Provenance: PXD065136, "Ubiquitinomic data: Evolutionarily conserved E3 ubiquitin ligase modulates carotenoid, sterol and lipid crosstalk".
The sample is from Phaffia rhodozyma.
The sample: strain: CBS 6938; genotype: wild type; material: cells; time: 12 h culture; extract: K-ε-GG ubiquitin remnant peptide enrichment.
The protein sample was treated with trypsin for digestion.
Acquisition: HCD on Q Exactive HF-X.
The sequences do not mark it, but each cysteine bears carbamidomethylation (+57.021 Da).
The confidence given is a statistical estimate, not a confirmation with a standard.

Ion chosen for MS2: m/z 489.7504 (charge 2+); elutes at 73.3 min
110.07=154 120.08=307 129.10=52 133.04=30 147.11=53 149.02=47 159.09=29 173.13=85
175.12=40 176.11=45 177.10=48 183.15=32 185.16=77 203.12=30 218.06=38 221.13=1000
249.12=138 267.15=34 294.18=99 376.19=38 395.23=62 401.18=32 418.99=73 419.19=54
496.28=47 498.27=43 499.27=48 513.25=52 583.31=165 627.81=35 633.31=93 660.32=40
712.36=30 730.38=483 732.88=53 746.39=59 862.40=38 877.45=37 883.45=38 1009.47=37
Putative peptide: TFFSTTFK
Confidence: confident, 99%
PTMs: none
Chemical formula: C48H67N9O13
Calculated mass: 977.4858 Da
Precursor mass error: +0.4 ppm
Cleavages seen: 7 of 7
Taxon: Phaffia rhodozyma
Observed mass: 977.486 Da
Order not shown by the fragments: none
Fragment ions:
110.07=154 [unknown] 120.08=307 [immonium F] 129.10=52 [y1-H2O] 133.04=30 [unknown] 147.11=53 [y1] 149.02=47 [unknown] 159.09=29 [unknown] 173.13=85 [unknown]
175.12=40 [unknown] 176.11=45 [unknown] 177.10=48 [unknown] 183.15=32 [unknown] 185.16=77 [unknown] 203.12=30 [unknown] 218.06=38 [unknown] 221.13=1000 [a2]
249.12=138 [b2] 267.15=34 [unknown] 294.18=99 [y2] 376.19=38 [unknown] 395.23=62 [y3] 401.18=32 [unknown] 418.99=73 [unknown] 419.19=54 [unknown]
496.28=47 [y4] 498.27=43 [unknown] 499.27=48 [unknown] 513.25=52 [unknown] 583.31=165 [y5] 627.81=35 [unknown] 633.31=93 [unknown] 660.32=40 [unknown]
712.36=30 [y6-H2O] 730.38=483 [y6] 732.88=53 [unknown] 746.39=59 [unknown] 862.40=38 [unknown] 877.45=37 [y7] 883.45=38 [unknown] 1009.47=37 [unknown]